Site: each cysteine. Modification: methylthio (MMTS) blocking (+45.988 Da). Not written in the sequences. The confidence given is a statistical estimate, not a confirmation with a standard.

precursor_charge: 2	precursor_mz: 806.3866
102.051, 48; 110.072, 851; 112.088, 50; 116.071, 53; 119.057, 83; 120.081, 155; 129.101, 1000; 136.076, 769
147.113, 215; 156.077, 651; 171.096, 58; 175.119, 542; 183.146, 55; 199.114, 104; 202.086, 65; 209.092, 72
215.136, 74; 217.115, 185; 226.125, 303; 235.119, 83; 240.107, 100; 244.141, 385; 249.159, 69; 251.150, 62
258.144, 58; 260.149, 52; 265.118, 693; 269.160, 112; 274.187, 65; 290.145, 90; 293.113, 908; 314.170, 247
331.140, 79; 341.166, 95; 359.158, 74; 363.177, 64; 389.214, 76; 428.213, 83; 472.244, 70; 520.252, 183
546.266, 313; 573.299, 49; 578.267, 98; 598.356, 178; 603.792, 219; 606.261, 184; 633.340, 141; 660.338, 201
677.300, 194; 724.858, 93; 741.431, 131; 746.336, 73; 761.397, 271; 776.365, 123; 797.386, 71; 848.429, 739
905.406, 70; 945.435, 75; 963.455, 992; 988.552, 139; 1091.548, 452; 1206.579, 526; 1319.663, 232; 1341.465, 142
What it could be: {"YEIDKDSGAIMVDR": "very strong, 99%"}
PTMs: none | Elemental formula: C68H110N18O25S | Calculated mass: 1610.7610 Da | Precursor neutral mass: 1610.759 Da | Residues the ladder does not order: G8-A9
Peak labels: 963.455 is y9, 293.113 is b2, 136.076 is imm Y, 848.429 is y8, 265.118 is a2, 175.119 is y1, 1206.579 is y11, 1091.548 is y10, 761.397 is y7, 1319.663 is y12, 603.792 is y11^2, 660.338 is y12^2, 520.252 is y4, 633.340 is y5, 724.858 is y13^2, 290.145 is y2, 389.214 is y3, 359.158 is int(DKD), 746.336 is b6-18, 797.386 is prec-18^2, 112.088 is imm R-17

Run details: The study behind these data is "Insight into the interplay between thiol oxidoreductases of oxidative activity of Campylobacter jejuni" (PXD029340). Sample species: Campylobacter jejuni subsp. jejuni 81116. Sample conditions: strain: 81116; genome: CP000814; material: cells; extract: periplasmic proteins (osmotic shock, TCA precipitation); medium: BHI with 5% fetal bovine serum; time: 16-18 h; setting: microaerobic, 37 °C. Digestion enzyme: trypsin. Instrument used: Q Exactive.